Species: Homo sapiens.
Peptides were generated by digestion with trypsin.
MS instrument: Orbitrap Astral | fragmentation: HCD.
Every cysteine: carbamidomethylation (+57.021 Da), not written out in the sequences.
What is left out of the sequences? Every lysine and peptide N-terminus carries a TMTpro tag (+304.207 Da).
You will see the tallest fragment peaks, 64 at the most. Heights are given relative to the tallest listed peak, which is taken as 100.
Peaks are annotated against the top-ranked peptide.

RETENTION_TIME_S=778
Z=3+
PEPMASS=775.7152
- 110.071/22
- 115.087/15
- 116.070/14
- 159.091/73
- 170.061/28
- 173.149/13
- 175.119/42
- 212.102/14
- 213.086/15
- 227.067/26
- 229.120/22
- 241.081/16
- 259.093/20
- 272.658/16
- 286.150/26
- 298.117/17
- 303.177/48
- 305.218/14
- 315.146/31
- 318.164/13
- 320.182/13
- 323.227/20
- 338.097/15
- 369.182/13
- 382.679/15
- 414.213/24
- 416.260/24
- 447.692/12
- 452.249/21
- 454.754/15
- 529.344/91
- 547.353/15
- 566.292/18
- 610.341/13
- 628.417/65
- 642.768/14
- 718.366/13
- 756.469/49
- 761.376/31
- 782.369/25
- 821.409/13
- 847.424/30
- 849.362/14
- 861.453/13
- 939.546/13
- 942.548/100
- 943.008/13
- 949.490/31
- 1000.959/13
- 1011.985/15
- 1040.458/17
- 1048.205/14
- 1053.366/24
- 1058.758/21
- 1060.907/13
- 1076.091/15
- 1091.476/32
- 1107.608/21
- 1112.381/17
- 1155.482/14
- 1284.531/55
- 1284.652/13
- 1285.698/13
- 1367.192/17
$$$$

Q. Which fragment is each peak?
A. Imm-W 159.091, y1+ 175.119, int. EE-H2O 241.081, int. EE 259.093, y3-NH3+ 286.150, y3+ 303.177, int. WQ 315.146, int. VWQ 414.213, y4+ 416.260, b1+ 452.249, y5+ 529.344, b2+ 566.292, y6+ 628.417, b4-CH4SO+ 718.366, y7+ 756.469, b4+ 782.369, y8+ 942.548, b6+ 1040.458, b7-CH4SO+ 1091.476, b7+ 1155.482, b8+ 1284.531, y11+ 1285.698

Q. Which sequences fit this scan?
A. M(+15.99)NSEEEDEVWQVIIGAR
Posterior probability: 0.99

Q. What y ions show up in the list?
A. y1, y3, y4, y5, y6, y7, y8 and y11.

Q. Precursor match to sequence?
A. Expected m/z 775.7166; deviation -1.8 ppm.

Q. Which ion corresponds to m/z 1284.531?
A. mz=1284.531; ion=b8+; description=the first 8 residues (MNSEEEDE), charge 1+